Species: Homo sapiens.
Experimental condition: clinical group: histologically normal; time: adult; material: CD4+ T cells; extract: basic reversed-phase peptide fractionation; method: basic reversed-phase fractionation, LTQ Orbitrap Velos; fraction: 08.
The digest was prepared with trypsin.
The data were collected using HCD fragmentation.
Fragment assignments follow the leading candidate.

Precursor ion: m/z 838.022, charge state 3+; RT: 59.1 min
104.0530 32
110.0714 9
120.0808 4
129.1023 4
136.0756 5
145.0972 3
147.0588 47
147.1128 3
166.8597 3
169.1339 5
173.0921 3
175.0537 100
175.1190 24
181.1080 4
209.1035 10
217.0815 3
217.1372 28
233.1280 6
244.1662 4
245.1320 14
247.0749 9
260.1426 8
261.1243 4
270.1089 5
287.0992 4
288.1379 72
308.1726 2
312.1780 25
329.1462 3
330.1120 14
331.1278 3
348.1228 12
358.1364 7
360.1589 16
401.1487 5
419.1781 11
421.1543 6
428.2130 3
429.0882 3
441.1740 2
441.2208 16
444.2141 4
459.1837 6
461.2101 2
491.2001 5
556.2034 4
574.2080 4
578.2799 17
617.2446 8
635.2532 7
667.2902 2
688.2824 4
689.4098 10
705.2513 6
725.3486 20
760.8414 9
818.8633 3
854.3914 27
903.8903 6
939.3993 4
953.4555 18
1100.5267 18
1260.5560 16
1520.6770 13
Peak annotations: 175.12 (y1); 312.18 (y2); 441.22 (y3); 578.28 (y4); 725.35 (y5); 854.39 (y6); 953.46 (y7); 1100.53 (y8); 1260.56 (y9); 1520.68 (y11); 760.84 (y11++); 903.89 (y14++); 939.40 (y15++); 175.05 (b1); 288.14 (b2); 419.18 (b3); 635.25 (b5); 617.24 (b5-H2O); 688.28 (b6-H2O); 147.06 (a1); 260.14 (a2); 145.10 (int(TA-CO)); 173.09 (int(TA)); 217.08 (int(DT)); 217.14 (int(IM-CO)); 233.13 (int(PY-CO)); 245.13 (int(IM)); 247.07 (int(MD)); 261.12 (int(PY)); 287.10 (int(GND)); 330.11 (int(MDT-H2O)); 348.12 (int(MDT)); 358.14 (int(AGND)); 360.16 (int(IMD)); 421.15 (int(PYC[+57.0215])); 461.21 (int(IMDT)); 667.29 (int(PYC[+57.0215]FV)); 104.05 (M immonium); 110.07 (H immonium); 120.08 (F immonium); 136.08 (Y immonium)
Best match: [+43.0058]-MIMDTAGNDPYC[+57.0215]FVEFHEHR
Confidence: secure
PTMs: carbamylation on the N-terminus and carbamidomethylation on C12
Elemental formula: C108H154N30O34S3
Intensity explained: 87%
Protein match: Cytotoxic granule associated RNA binding protein TIA1 (TIA1, P31483)
Residues the ladder does not order: D4-T5, G7-D9, P10-Y11